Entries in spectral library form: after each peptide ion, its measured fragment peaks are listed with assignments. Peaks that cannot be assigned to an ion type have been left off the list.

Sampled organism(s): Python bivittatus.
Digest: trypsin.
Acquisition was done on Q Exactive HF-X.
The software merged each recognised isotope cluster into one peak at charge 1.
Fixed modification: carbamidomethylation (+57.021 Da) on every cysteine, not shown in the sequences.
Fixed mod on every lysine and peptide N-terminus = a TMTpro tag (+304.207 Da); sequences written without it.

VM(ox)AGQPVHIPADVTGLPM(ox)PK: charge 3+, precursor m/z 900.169
• m/z 110.072 | h 65 | assignment immonium H
• m/z 245.096 | h 6 | assignment internal PM(ox)
• m/z 284.124 | h 9 | assignment internal PAD
• m/z 305.214 | h 8 | assignment cleaved tag
• m/z 334.188 | h 7 | assignment internal PVH
• m/z 376.288 | h 8 | assignment a1+
• m/z 404.283 | h 12 | assignment b1+
• m/z 451.320 | h 10 | assignment y1+
• m/z 548.373 | h 88 | assignment y2+
• m/z 551.318 | h 5 | assignment b2+
• m/z 622.355 | h 7 | assignment b3+
• m/z 679.375 | h 12 | assignment b4+
• m/z 728.463 | h 72 | assignment y4-CH4SO+
• m/z 743.437 | h 21 | assignment b5-CH4SO+
• m/z 792.461 | h 70 | assignment y4+
• m/z 807.435 | h 68 | assignment b5+
• m/z 904.487 | h 11 | assignment b6+
• m/z 939.561 | h 20 | assignment b7-CH4SO+
• m/z 999.616 | h 6 | assignment y7-CH4SO+
• m/z 1003.557 | h 48 | assignment b7+
• m/z 1076.617 | h 41 | assignment b8-CH4SO+
• m/z 1112.620 | h 29 | assignment a8+
• m/z 1140.615 | h 100 | assignment b8+
• m/z 1189.702 | h 18 | assignment b9-CH4SO+
• m/z 1225.702 | h 8 | assignment a9+
• m/z 1253.699 | h 37 | assignment b9+
• m/z 1381.802 | h 24 | assignment y11-CH4SO+
• m/z 1445.798 | h 19 | assignment y11+
• m/z 1536.816 | h 11 | assignment b12+
• m/z 1843.039 | h 6 | assignment b16-CH4SO+
Estimated confidence: confident

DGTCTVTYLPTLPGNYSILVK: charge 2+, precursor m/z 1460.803
• m/z 305.214 | h 7 | assignment cleaved tag
• m/z 420.242 | h 21 | assignment b1+
• m/z 432.188 | h 6 | assignment internal PGNY
• m/z 451.320 | h 51 | assignment y1+
• m/z 550.389 | h 26 | assignment y2+
• m/z 578.310 | h 8 | assignment b3+
• m/z 663.473 | h 38 | assignment y3+
• m/z 710.347 | h 5 | assignment a4+
• m/z 738.341 | h 10 | assignment b4+
• m/z 776.556 | h 11 | assignment y4+
• m/z 821.379 | h 7 | assignment b5-H2O+
• m/z 839.390 | h 21 | assignment b5+
• m/z 863.589 | h 16 | assignment y5+
• m/z 910.463 | h 10 | assignment a6+
• m/z 920.447 | h 12 | assignment b6-H2O+
• m/z 938.457 | h 45 | assignment b6+
• m/z 1021.494 | h 25 | assignment b7-H2O+
• m/z 1026.652 | h 8 | assignment y6+
• m/z 1039.504 | h 40 | assignment b7+
• m/z 1174.573 | h 15 | assignment a8+
• m/z 1184.558 | h 50 | assignment b8-H2O+
• m/z 1202.568 | h 57 | assignment b8+
• m/z 1287.656 | h 9 | assignment a9+
• m/z 1294.770 | h 73 | assignment y9+
• m/z 1297.645 | h 5 | assignment b9-H2O+
• m/z 1315.653 | h 100 | assignment b9+
• m/z 1407.855 | h 8 | assignment y10+
• m/z 1513.755 | h 8 | assignment b11+
• m/z 1605.955 | h 52 | assignment y12+
• m/z 1608.831 | h 7 | assignment b12-H2O+
• m/z 1626.836 | h 6 | assignment b12+
• m/z 1719.039 | h 8 | assignment y13+
• m/z 2920.605 | h 8 | assignment prec+
Estimated confidence: confident